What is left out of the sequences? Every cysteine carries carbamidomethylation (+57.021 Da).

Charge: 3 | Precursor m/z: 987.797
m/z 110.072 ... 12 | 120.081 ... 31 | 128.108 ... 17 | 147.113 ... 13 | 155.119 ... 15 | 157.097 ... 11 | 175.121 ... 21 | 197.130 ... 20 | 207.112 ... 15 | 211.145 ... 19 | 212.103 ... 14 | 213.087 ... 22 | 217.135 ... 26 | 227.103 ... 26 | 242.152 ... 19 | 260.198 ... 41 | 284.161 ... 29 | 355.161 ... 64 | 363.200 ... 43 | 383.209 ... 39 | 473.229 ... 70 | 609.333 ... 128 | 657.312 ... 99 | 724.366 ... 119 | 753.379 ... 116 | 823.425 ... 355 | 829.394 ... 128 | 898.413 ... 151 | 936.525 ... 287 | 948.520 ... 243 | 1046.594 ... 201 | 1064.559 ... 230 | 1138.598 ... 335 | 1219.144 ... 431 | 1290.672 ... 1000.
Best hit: ASSGSQSPDASFLSFSDPEQIVDFVTSR (0.90)
Modified residues: none; Elemental formula: C128H193N33O48; Calculated mass: 2960.3676 Da; Matched intensity: 53%; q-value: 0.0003; Protein match: dCMP deaminase (BN1205_058580, V4ZSF6); Location: 210-237; Species: Toxoplasma gondii; Precursor neutral mass: 2960.369 Da
Marked peaks:
- immonium F, 120.081
- y1, 175.121
- PD internal, 213.087
- PE internal, 227.103
- QI internal, 242.152
- PEQ internal, 355.161
- y3, 363.200
- y5, 609.333
- y6, 724.366
- y7, 823.425
- y8, 936.525
- y9, 1064.559
- y11, 1290.672

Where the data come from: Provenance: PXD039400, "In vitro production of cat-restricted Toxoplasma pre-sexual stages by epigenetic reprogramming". The study's record names Homo sapiens and Toxoplasma gondii RH. Recorded for this sample: strain: RH AP2XII-1 mAID / AP2XI-2 mAID; material: infected human foreskin fibroblast cells; genotype: AP2XII-1 and AP2XI-2 conditional double knockdown (auxin-inducible degron); treatment: indole-3-acetic acid (AP2 depletion); time: 48 h; medium: DMEM with 10% fetal bovine serum. The digesting enzyme was trypsin. Mass spectrometer used: Q Exactive HF.